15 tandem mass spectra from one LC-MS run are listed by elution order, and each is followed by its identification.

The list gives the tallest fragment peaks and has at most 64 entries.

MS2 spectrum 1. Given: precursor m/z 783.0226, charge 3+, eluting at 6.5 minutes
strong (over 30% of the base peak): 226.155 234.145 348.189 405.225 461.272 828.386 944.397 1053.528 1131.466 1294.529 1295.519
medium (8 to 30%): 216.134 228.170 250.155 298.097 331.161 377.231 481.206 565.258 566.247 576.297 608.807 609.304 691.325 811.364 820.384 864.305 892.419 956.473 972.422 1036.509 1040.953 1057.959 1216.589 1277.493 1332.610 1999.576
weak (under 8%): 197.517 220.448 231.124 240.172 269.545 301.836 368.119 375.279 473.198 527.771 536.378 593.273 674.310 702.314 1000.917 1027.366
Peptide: GPIHC(cam)HNEADYPKHDDINSK
ID confidence: confident, 99%
Mods: carbamidomethylation on C5
Chemical formula: C99H147N31O34S
Precursor mass error: +0.5 ppm
Observed mass: 2346.046 Da
Residues the ladder does not order: G1-H4, N7-E8, A9-D10, S19-K20
Peaks accounted for: y(2) +SK 234.145 | y(3) +N 348.189 | y(4) +I 461.272 | y(5) +D 576.297 | y(6) +D 691.325 | y(7) +H 828.386 | y(8) +K 956.473 | y(9) +P 1053.528 | y(10) +Y 1216.589 | y(10)++ 608.807 | b(4) 405.225 | b(5) +C(cam) 565.258 | b(6) +H 702.314 | b(8)++ +NE 473.198 | b(10) +AD 1131.466 | b(11) +Y 1294.529 | y(2)-H2O 216.134 | y(3)-NH3 331.161 | y(6)-NH3 674.310 | y(7)-NH3 811.364 | y(9)-NH3 1036.509 | b(3)-H2O 250.155 | b(11)-NH3 1277.493 | a(3) 240.172 | a(4) 377.231 | PK internal 226.155 | HC(cam) internal 298.097 | HDD internal 368.119 | HDDI internal 481.206 | PKHDD internal 593.273

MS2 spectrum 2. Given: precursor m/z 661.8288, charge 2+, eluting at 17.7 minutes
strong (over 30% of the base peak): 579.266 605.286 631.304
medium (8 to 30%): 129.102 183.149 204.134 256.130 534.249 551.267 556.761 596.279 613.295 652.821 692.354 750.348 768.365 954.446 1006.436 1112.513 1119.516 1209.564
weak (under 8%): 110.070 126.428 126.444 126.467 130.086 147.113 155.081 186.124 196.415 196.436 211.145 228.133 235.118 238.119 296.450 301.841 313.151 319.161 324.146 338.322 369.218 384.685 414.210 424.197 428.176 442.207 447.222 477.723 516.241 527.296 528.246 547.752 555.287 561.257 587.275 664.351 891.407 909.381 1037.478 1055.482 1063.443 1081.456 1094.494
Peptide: IPGTWHPSQDGK
ID confidence: confident, 99%
Mods: none
Chemical formula: C59H87N17O18
Precursor mass error: +1.2 ppm
Observed mass: 1321.643 Da
Residues the ladder does not order: none
Peaks accounted for: y(1) +K 147.113 | y(2) +G 204.134 | y(3) +D 319.161 | y(4) +Q 447.222 | y(5) +S 534.249 | y(6) +P 631.304 | y(7) +H 768.365 | y(7)++ 384.685 | y(8) +W 954.446 | y(8)++ 477.723 | y(9) +T 1055.482 | y(9)++ 528.246 | y(10) +G 1112.513 | y(10)++ 556.761 | y(11) +P 1209.564 | y(11)++ 605.286 | b(2) +IP 211.145 | b(4) +GT 369.218 | b(5) +W 555.287 | b(6) +H 692.354 | b(10) 1119.516 | y(1)-H2O 129.102 | y(1)-NH3 130.086 | y(2)-H2O 186.124 | y(5)-H2O 516.241 | y(6)-H2O 613.295 | y(7)-H2O 750.348 | y(9)-H2O 1037.478 | y(10)-H2O 1094.494 | y(10)-H2O++ 547.752 | y(11)-H2O++ 596.279 | b(10)-H2O++ 551.267 | a(2) 183.149 | a(5) 527.296 | p-H2O++ 652.821 | PG internal 155.081 | HP internal 235.118 | PGT-H2O internal 238.119 | PGT internal 256.130 | PSQ internal 313.151 | WH internal 324.146 | PSQD internal 428.176 | PGTW internal 442.207 | PGTWH internal 579.266 | imm. H 110.070

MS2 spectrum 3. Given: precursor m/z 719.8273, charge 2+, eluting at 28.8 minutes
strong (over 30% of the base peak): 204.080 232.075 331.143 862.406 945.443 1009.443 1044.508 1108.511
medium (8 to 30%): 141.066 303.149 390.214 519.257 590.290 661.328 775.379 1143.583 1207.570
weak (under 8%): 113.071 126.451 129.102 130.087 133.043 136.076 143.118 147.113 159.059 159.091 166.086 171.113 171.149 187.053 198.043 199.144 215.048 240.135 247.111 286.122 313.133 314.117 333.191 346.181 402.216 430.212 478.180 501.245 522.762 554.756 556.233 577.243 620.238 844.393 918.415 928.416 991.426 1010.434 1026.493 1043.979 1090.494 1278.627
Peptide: C(cam)AVVM(ox)SNAAEGWK
ID confidence: confident, 99%
Mods: carbamidomethylation on C1 and oxidation on M5
Chemical formula: C60H95N17O20S2
Precursor mass error: +1.4 ppm
Observed mass: 1437.640 Da
Residues the ladder does not order: none
Peaks accounted for: y(1) +K 147.113 | y(2) +W 333.191 | y(3) +G 390.214 | y(4) +E 519.257 | y(5) +A 590.290 | y(6) +A 661.328 | y(7) +N 775.379 | y(8) +S 862.406 | y(9) +M(ox) 1009.443 | y(10) +V 1108.511 | y(10)++ 554.756 | y(11) +V 1207.570 | y(12) +A 1278.627 | b(2) +C(cam)A 232.075 | b(3) +V 331.143 | b(4) +V 430.212 | b(5) +M(ox) 577.243 | y(1)-H2O 129.102 | y(1)-NH3 130.087 | y(4)-H2O 501.245 | y(8)-H2O 844.393 | y(9)-CH4SO 945.443 | y(9)-H2O 991.426 | y(10)-CH4SO 1044.508 | y(10)-H2O 1090.494 | y(10)-CH4SO++ 522.762 | y(11)-CH4SO 1143.583 | b(3)-H2O 313.133 | a(1) 133.043 | a(2) 204.080 | a(3) 303.149 | a(4) 402.216 | AV-CO internal 143.118 | AV internal 171.113 | VV-CO internal 171.149 | VV internal 199.144 | VM(ox) internal 247.111 | VVM(ox) internal 346.181 | imm. W 159.091

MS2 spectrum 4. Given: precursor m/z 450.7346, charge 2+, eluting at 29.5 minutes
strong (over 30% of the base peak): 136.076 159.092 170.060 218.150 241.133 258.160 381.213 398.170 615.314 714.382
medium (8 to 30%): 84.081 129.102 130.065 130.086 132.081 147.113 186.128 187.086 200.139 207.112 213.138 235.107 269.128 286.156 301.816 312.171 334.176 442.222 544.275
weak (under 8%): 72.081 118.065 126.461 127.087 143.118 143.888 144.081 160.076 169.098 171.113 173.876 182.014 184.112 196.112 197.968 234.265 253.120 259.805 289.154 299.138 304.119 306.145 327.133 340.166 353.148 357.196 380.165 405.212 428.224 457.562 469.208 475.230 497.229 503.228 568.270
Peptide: WVAYYAK
ID confidence: confident, 99%
Mods: none
Chemical formula: C46H61N9O10
Precursor mass error: +0.6 ppm
Observed mass: 899.455 Da
Residues the ladder does not order: none
Peaks accounted for: y(1) +K 147.113 | y(2) +A 218.150 | y(3) +Y 381.213 | y(4) +Y 544.275 | y(5) +A 615.314 | y(6) +V 714.382 | b(2) +WV 286.156 | b(3) +A 357.196 | y(1)-H2O 129.102 | y(1)-NH3 130.086 | y(2)-H2O 200.139 | a(2) 258.160 | p-NH3++ 442.222 | VA-CO internal 143.118 | VA internal 171.113 | AY-CO internal 207.112 | AY internal 235.107 | YY-CO internal 299.138 | YY internal 327.133 | VAY internal 334.176 | AYY internal 398.170 | AYYA internal 469.208 | imm. V 72.081 | imm. K-NH3 84.081 | imm. Y 136.076 | imm. W 159.092

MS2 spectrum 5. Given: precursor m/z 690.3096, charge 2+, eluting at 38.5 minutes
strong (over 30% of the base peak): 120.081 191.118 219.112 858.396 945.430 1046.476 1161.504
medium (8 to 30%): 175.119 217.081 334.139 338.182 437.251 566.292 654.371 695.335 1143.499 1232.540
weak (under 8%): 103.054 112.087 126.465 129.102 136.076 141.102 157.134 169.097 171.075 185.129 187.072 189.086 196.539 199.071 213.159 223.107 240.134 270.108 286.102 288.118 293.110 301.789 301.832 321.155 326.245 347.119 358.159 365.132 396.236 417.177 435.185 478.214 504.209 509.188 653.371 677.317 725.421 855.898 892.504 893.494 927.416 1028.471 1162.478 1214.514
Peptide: FADTSYEEVYR
ID confidence: confident, 99%
Mods: none
Chemical formula: C62H86N14O22
Precursor mass error: +0.4 ppm
Observed mass: 1378.605 Da
Residues the ladder does not order: none
Peaks accounted for: y(1) +R 175.119 | y(2) +Y 338.182 | y(3) +V 437.251 | y(4) +E 566.292 | y(5) +E 695.335 | y(6) +Y 858.396 | y(7) +S 945.430 | y(8) +T 1046.476 | y(9) +D 1161.504 | y(10) +A 1232.540 | b(2) +FA 219.112 | b(3) +D 334.139 | b(4) +T 435.185 | y(2)-NH3 321.155 | y(5)-H2O 677.317 | y(7)-H2O 927.416 | y(8)-H2O 1028.471 | y(9)-H2O 1143.499 | b(4)-H2O 417.177 | b(5)-H2O 504.209 | a(2) 191.118 | TS-H2O internal 171.075 | AD internal 187.072 | TS internal 189.086 | DT-H2O internal 199.071 | DT internal 217.081 | ADT-H2O internal 270.108 | ADT internal 288.118 | YE internal 293.110 | EEV internal 358.159 | SYEE internal 509.188 | imm. R-NH3 112.087 | imm. F 120.081 | imm. Y 136.076

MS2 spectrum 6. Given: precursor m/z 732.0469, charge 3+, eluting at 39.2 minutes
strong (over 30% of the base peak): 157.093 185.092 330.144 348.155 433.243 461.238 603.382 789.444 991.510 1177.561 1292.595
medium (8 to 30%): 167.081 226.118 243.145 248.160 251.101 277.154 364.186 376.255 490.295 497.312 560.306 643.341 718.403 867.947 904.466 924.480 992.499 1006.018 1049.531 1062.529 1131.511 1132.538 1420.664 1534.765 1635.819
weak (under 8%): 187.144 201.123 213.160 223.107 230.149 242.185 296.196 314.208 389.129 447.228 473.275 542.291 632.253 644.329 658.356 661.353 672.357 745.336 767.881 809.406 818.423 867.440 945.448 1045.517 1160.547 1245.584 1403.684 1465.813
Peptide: PSYIVTLKDDASDADINKTK
ID confidence: confident, 99%
Mods: none
Chemical formula: C95H156N24O35
Precursor mass error: +1.1 ppm
Observed mass: 2193.119 Da
Residues the ladder does not order: P1-S2, L7-K8, T19-K20
Peaks accounted for: y(2) +TK 248.160 | y(3) +K 376.255 | y(4) +N 490.295 | y(5) +I 603.382 | y(6) +D 718.403 | y(7) +A 789.444 | y(8) +D 904.466 | y(9) +S 991.510 | y(10) +A 1062.529 | y(11) +D 1177.561 | y(12) +D 1292.595 | y(16)++ 867.440 | b(2) +PS 185.092 | b(3) +Y 348.155 | b(4) +I 461.238 | b(5) +V 560.306 | b(6) +T 661.353 | y(2)-H2O 230.149 | y(4)-NH3 473.275 | y(10)-NH3 1045.517 | y(11)-NH3 1160.547 | y(15)-NH3++ 809.406 | b(2)-H2O 167.081 | b(3)-H2O 330.144 | b(5)-H2O 542.291 | b(6)-H2O 643.341 | a(4) 433.243 | VT internal 201.123 | IV internal 213.160 | SY-CO internal 223.107 | LK internal 242.185 | NK internal 243.145 | SY internal 251.101 | YI internal 277.154 | IVT-H2O internal 296.196 | IVT internal 314.208 | SYI internal 364.186 | DDAS internal 389.129

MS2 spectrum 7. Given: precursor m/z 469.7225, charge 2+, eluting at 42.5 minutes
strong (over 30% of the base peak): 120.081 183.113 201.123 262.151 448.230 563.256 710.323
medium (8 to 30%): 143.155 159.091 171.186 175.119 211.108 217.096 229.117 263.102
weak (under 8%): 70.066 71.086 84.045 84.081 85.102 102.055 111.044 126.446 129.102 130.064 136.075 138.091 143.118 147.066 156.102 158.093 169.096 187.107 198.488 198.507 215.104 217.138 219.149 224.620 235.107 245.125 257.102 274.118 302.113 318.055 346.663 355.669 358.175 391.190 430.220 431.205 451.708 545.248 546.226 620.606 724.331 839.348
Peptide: EVFDWSR
ID confidence: confident, 99%
Mods: none
Chemical formula: C43H59N11O13
Precursor mass error: +1.1 ppm
Observed mass: 937.430 Da
Residues the ladder does not order: E1-V2
Peaks accounted for: y(1) +R 175.119 | y(2) +S 262.151 | y(3) +W 448.230 | y(4) +D 563.256 | y(5) +F 710.323 | y(5)++ 355.669 | b(2) +EV 229.117 | y(1)-NH3 158.093 | y(2)-NH3 245.125 | y(3)-H2O 430.220 | y(3)-NH3 431.205 | y(4)-H2O 545.248 | y(4)-NH3 546.226 | y(5)-H2O++ 346.663 | b(2)-H2O 211.108 | b(3)-H2O 358.175 | a(1) 102.055 | a(2) 201.123 | FD-CO internal 235.107 | FD internal 263.102 | WS internal 274.118 | DW internal 302.113 | imm. E-H2O 84.045 | imm. F 120.081 | imm. W 159.091

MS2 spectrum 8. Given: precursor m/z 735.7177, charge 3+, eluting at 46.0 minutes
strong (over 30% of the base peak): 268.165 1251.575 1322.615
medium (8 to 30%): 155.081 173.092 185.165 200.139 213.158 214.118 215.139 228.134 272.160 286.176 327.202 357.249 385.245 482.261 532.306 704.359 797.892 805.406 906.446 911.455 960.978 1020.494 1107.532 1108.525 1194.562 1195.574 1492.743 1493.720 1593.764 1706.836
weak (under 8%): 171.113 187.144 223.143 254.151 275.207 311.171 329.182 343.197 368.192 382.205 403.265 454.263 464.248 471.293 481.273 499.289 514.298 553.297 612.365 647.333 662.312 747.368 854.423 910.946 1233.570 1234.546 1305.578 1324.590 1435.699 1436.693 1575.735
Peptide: ATLVNLTGLAGSSNTTGDEQKK
ID confidence: confident, 99%
Mods: none
Chemical formula: C91H157N27O36
Precursor mass error: +1.3 ppm
Observed mass: 2204.131 Da
Residues the ladder does not order: A1-T2
Peaks accounted for: y(2) +KK 275.207 | y(3) +Q 403.265 | y(4) +E 532.306 | y(5) +D 647.333 | y(6) +G 704.359 | y(7) +T 805.406 | y(8) +T 906.446 | y(9) +N 1020.494 | y(10) +S 1107.532 | y(11) +S 1194.562 | y(12) +G 1251.575 | y(13) +A 1322.615 | y(14) +L 1435.699 | y(15) +G 1492.743 | y(16) +T 1593.764 | y(17) +L 1706.836 | y(18)++ +N 910.946 | b(2) +AT 173.092 | b(3) +L 286.176 | b(4) +V 385.245 | b(5) +N 499.289 | b(6) +L 612.365 | y(4)-H2O 514.298 | y(12)-H2O 1233.570 | y(12)-NH3 1234.546 | y(13)-NH3 1305.578 | y(16)-H2O 1575.735 | b(2)-H2O 155.081 | b(3)-H2O 268.165 | b(5)-H2O 481.273 | b(5)-NH3 482.261 | a(4) 357.249 | a(5) 471.293 | GL internal 171.113 | LV-CO internal 185.165 | TL-CO internal 187.144 | NL-CO internal 200.139 | LV internal 213.158 | VN internal 214.118 | TL internal 215.139 | NL internal 228.134 | LTG-H2O internal 254.151 | LTG internal 272.160 | NLT-H2O internal 311.171 | LVN internal 327.202 | NLT internal 329.182 | TGLA internal 343.197 | y(11) isotope 1195.574

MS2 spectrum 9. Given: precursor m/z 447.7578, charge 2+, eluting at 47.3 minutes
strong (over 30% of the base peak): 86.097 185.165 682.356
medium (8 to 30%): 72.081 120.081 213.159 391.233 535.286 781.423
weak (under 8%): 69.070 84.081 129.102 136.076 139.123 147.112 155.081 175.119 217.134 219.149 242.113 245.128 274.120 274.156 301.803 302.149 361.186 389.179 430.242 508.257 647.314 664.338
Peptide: IVFSGPFK
ID confidence: confident, 99%
Mods: none
Chemical formula: C45H67N9O10
Precursor mass error: -0.0 ppm
Observed mass: 893.501 Da
Residues the ladder does not order: S4-G5, P6-F7
Peaks accounted for: y(1) +K 147.112 | y(3) +PF 391.233 | y(5) +SG 535.286 | y(6) +F 682.356 | y(7) +V 781.423 | b(2) +IV 213.159 | y(1)-H2O 129.102 | y(4)-H2O 430.242 | y(6)-H2O 664.338 | a(2) 185.165 | GP internal 155.081 | PF-CO internal 217.134 | SGP internal 242.113 | PF internal 245.128 | GPF internal 302.149 | FSGP internal 389.179 | imm. V 72.081 | imm. K-NH3 84.081 | imm. L/I 86.097 | imm. F 120.081

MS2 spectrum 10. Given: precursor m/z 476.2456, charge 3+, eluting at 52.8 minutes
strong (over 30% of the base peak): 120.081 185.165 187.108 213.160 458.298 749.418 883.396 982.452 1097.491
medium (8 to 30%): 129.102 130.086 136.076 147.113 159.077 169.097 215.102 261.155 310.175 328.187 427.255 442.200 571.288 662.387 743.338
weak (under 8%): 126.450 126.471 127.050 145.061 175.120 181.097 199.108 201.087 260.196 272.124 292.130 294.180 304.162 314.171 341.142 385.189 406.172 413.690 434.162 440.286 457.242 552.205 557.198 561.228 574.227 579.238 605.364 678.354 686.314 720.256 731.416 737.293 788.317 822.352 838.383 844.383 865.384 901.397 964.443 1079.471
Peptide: VLVDVGTGDNFYK
ID confidence: confident, 99%
Mods: none
Chemical formula: C65H99N15O21
Precursor mass error: +0.7 ppm
Observed mass: 1425.715 Da
Residues the ladder does not order: V1-L2, V3-D4
Peaks accounted for: y(1) +K 147.113 | y(2) +Y 310.175 | y(3) +F 457.242 | y(4) +N 571.288 | y(5) +D 686.314 | y(6) +G 743.338 | y(7) +T 844.383 | y(8) +G 901.397 | b(2) +VL 213.160 | b(4) +VD 427.255 | y(1)-H2O 129.102 | y(1)-NH3 130.086 | y(7)-H2O++ 413.690 | y(8)-H2O 883.396 | y(8)-H2O++ 442.200 | y(9)-H2O 982.452 | y(10)-H2O 1097.491 | a(2) 185.165 | VD-CO internal 187.108 | VD internal 215.102 | DVG internal 272.124 | VDV internal 314.171 | LVD internal 328.187 | imm. F 120.081 | imm. Y 136.076
Further peaks fit a co-eluting peptide: SAAEYGVSGFPTIK [z=3] - b(2) 159.077 | y(2) 260.196 | y(4) 458.298 | b(6) 579.238 | y(5) 605.364 | y(6) 662.387 | y(7) 749.418

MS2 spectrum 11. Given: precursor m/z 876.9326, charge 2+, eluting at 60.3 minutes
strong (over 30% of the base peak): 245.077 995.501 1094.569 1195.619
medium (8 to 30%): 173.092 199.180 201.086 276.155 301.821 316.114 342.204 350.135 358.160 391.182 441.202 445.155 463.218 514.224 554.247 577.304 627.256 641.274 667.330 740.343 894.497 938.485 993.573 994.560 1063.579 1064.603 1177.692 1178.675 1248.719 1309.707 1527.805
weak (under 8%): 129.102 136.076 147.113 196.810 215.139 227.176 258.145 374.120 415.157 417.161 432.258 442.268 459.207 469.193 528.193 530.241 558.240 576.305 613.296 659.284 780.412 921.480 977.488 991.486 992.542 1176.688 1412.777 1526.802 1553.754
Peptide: AEDELTVGGTILYDEK
ID confidence: confident, 99%
Mods: none
Chemical formula: C76H121N17O30
Precursor mass error: +2.3 ppm
Observed mass: 1751.851 Da
Residues the ladder does not order: A1-E2, G9-T10
Peaks accounted for: y(1) +K 147.113 | y(2) +E 276.155 | y(3) +D 391.182 | y(4) +Y 554.247 | y(5) +L 667.330 | y(6) +I 780.412 | y(8) +GT 938.485 | y(9) +G 995.501 | y(10) +V 1094.569 | y(11) +T 1195.619 | b(2) +AE 201.086 | b(3) +D 316.114 | b(4) +E 445.155 | b(5) +L 558.240 | b(6) +T 659.284 | y(1)-H2O 129.102 | y(2)-H2O 258.145 | y(9)-H2O 977.488 | b(6)-H2O 641.274 | b(7)-H2O 740.343 | a(2) 173.092 | a(4) 417.161 | a(5) 530.241 | IL-CO internal 199.180 | LT internal 215.139 | IL internal 227.176 | ED internal 245.077 | DEL internal 358.160 | EDE internal 374.120 | DELT internal 459.207 | imm. Y 136.076

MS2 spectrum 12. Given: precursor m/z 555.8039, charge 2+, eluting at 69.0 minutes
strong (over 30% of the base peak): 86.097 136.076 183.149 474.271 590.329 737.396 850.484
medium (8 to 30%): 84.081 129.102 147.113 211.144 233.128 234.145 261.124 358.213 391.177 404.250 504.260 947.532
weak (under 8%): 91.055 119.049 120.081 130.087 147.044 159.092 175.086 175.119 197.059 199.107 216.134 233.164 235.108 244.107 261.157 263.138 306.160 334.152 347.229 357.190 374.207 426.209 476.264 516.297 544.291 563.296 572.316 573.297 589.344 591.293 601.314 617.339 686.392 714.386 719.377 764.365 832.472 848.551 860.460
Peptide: YPIFWGLSK
ID confidence: confident, 99%
Mods: none
Chemical formula: C57H79N11O12
Precursor mass error: +2.1 ppm
Observed mass: 1109.593 Da
Residues the ladder does not order: none
Peaks accounted for: y(1) +K 147.113 | y(2) +S 234.145 | y(3) +L 347.229 | y(4) +G 404.250 | y(5) +W 590.329 | y(6) +F 737.396 | y(7) +I 850.484 | y(8) +P 947.532 | y(8)++ 474.271 | b(2) +YP 261.124 | b(3) +I 374.207 | y(1)-H2O 129.102 | y(1)-NH3 130.087 | y(2)-H2O 216.134 | y(5)-H2O 572.316 | y(5)-NH3 573.297 | y(7)-H2O 832.472 | a(2) 233.128 | PI-CO internal 183.149 | PI internal 211.144 | IF-CO internal 233.164 | WG internal 244.107 | IF internal 261.157 | FW-CO internal 306.160 | FW internal 334.152 | WGL internal 357.190 | PIF internal 358.213 | FWG internal 391.177 | IFWG internal 504.260 | PIFW internal 544.291 | PIFWG internal 601.314 | imm. K-NH3 84.081 | imm. L/I 86.097 | imm. F 120.081 | imm. Y 136.076 | imm. W 159.092

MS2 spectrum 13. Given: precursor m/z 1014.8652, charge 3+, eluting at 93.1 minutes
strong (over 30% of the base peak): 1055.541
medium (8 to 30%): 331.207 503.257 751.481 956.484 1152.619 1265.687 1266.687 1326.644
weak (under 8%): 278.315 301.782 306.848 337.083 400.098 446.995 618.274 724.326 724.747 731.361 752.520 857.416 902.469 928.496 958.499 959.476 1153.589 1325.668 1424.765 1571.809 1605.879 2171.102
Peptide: ILAC(cam)ENRVPVITGFFGNVPGGLLDGDVGR
ID confidence: probable, 90%
Mods: carbamidomethylation on C4
Chemical formula: C135H216N38O40S
Precursor mass error: -0.6 ppm
Observed mass: 3041.574 Da
Residues the ladder does not order: I1-R7, P9-V10, T12-F15, G16-V18, G20-L22, G25-D26, V27-R29
Peaks accounted for: y(3) +VGR 331.207 | y(5) +GD 503.257 | y(6) +D 618.274 | y(7) +L 731.361 | y(10) +GGL 958.499 | y(11) +P 1055.541 | y(14) +GNV 1325.668 | b(7) 857.416 | b(8) +V 956.484 | b(10) +PV 1152.619 | b(11) +I 1265.687 | a(8) 928.496

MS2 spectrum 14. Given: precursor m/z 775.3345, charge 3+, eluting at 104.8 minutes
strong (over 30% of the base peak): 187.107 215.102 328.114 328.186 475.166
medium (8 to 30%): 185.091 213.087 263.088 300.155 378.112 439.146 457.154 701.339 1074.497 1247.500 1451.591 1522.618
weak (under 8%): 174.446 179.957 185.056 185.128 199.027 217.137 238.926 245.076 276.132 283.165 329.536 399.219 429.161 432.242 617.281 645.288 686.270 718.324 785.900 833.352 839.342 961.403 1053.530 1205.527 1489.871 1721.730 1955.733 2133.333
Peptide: DVLADMMLNETHGFFQPDDE
ID confidence: probable, 90%
Mods: none
Chemical formula: C100H146N24O36S2
Precursor mass error: +1.9 ppm
Observed mass: 2322.982 Da
Residues the ladder does not order: D1-V2, D5-M6, M7-Q16, D19-E20
Peaks accounted for: y(2) +DE 263.088 | y(3) +D 378.112 | y(4) +P 475.166 | b(2) +DV 215.102 | b(3) +L 328.186 | b(4) +A 399.219 | b(6) +DM 645.288 | y(2)-H2O 245.076 | y(4)-H2O 457.154 | a(2) 187.107 | PD-CO internal 185.091 | LA internal 185.128 | PD internal 213.087 | FQ internal 276.132 | LAD internal 300.155 | PDD internal 328.114

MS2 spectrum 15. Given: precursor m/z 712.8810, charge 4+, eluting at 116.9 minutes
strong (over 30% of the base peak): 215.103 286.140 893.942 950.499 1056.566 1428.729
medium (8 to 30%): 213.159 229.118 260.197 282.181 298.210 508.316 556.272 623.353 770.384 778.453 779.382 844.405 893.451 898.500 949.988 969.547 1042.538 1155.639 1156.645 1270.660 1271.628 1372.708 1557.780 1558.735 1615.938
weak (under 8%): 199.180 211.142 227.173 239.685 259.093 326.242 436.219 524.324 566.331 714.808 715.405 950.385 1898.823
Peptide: DVAVGNPIAILVEEGTDVSAFKDFTLK
ID confidence: confident, 99%
Mods: none
Chemical formula: C129H206N30O42
Precursor mass error: +1.5 ppm
Observed mass: 2847.495 Da
Residues the ladder does not order: D1-V2, V4-N6, P7-I10, V12-E13, G15-T16, F21-D23, F24-T25, L26-K27
Peaks accounted for: y(2) +LK 260.197 | y(4) +FT 508.316 | y(7) +FKD 898.500 | y(8) +A 969.547 | y(9) +S 1056.566 | y(10) +V 1155.639 | y(11) +D 1270.660 | y(13) +GT 1428.729 | y(14) +E 1557.780 | y(16)++ +VE 893.451 | y(17)++ +L 949.988 | b(2) +DV 215.103 | b(3) +A 286.140 | b(6) +VGN 556.272 | y(14)-H2O++ 770.384 | IL-CO internal 199.180 | PI internal 211.142 | LV internal 213.159 | IL internal 227.173 | VE internal 229.118 | EE internal 259.093 | PIA internal 282.181 | IAI internal 298.210 | ILV internal 326.242 | y(10) isotope 1156.645

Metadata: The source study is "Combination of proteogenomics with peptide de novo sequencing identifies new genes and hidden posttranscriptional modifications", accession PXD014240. Sample species: Sordaria macrospora. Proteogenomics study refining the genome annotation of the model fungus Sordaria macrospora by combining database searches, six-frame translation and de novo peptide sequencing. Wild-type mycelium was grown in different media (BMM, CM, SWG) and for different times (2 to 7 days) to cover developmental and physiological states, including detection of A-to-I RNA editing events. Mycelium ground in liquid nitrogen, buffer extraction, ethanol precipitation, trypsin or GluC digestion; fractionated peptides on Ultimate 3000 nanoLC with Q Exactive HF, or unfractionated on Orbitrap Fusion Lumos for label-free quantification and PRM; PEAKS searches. Digestion of the proteins employed trypsin.